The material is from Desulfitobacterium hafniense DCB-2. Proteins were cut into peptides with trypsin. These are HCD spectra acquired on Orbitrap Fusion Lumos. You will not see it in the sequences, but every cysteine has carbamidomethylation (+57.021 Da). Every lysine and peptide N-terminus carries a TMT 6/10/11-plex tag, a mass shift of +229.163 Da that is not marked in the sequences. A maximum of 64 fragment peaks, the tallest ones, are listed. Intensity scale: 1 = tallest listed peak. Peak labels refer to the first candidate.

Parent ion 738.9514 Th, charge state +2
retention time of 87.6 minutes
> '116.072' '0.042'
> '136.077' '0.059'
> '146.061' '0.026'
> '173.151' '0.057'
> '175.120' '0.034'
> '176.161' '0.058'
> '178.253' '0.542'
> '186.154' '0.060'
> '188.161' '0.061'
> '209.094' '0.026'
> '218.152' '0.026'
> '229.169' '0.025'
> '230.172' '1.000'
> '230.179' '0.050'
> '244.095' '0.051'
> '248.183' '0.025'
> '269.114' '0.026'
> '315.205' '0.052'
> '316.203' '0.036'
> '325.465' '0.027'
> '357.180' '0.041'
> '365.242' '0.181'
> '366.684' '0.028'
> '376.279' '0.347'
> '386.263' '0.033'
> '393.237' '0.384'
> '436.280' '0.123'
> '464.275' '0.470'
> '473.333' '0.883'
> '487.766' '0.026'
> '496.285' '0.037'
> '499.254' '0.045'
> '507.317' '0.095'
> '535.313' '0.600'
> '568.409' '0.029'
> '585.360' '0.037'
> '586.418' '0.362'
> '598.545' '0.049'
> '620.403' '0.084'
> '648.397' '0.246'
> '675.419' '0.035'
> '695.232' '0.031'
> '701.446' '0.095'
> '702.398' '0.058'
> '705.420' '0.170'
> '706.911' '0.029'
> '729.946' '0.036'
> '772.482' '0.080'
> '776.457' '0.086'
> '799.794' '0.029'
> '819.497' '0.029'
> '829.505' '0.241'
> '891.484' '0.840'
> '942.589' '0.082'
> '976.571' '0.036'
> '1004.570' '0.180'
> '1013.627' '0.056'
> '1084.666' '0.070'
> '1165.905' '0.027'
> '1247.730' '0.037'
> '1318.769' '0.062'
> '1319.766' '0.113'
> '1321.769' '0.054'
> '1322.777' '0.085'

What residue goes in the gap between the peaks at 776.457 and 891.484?
They sit 115.027 apart, and that matches aspartate (D) (residue mass 115.027).

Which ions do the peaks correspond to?
m/z 136.077: imm(Y)
m/z 230.172: tag ion
m/z 244.095: GAD internal
m/z 357.180: IGAD internal
m/z 365.242: a1+
m/z 376.279: y1+
m/z 393.237: b1+
m/z 436.280: a2+
m/z 464.275: b2+
m/z 473.333: y2+
m/z 507.317: y8++
m/z 535.313: b3+
m/z 568.409: y3-H2O+
m/z 586.418: y3+
m/z 620.403: a4+
m/z 648.397: b4+
m/z 701.446: y4+
m/z 705.420: b5+
m/z 729.946: precursor-H2O++
m/z 772.482: y5+
m/z 776.457: b6+
m/z 829.505: y6+
m/z 891.484: b7+
m/z 942.589: y7+
m/z 976.571: a8+
m/z 1004.570: b8+
m/z 1013.627: y8+
m/z 1084.666: y9+

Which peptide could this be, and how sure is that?
YAAIGADLPK
Probability: 99%
Not ruled out: nothing close

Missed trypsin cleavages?
None present.

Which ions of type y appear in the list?
y1, y2, y3, y4, y5, y6, y7, y8 and y9.

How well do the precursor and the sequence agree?
The computed m/z is 738.9450; the error is therefore +8.7 ppm.

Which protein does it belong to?
ATP-dependent zinc metalloprotease FtsH (ftsH, B8G231), residues 193 to 202.